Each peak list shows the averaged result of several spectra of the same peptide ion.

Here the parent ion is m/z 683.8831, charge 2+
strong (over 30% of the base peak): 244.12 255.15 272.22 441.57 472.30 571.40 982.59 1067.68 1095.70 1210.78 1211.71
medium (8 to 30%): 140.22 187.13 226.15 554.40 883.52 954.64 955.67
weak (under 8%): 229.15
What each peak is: 272.22 = y2; 1210.78 = y10; 1095.70 = b9; 571.40 = y5 or b4; 982.59 = b8; 1211.71 = y10 isotope; 472.30 = b3; 883.52 = b7; 954.64 = a8; 554.40 = b4-NH3 or y5-NH3
Sequence: RWEVPQSVIPR (almost certain)
PTMs: none | Elemental formula: C62H99N19O16 | Calculated mass: 1365.7517 Da | Bond coverage: 5 of 10 | Order taken from the database: W2-E3, V4-S7, P10-R11

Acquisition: Source species: Zea mays. Note that fragmentation was by HCD. The fragment scans are low resolution (about ±0.5 m/z).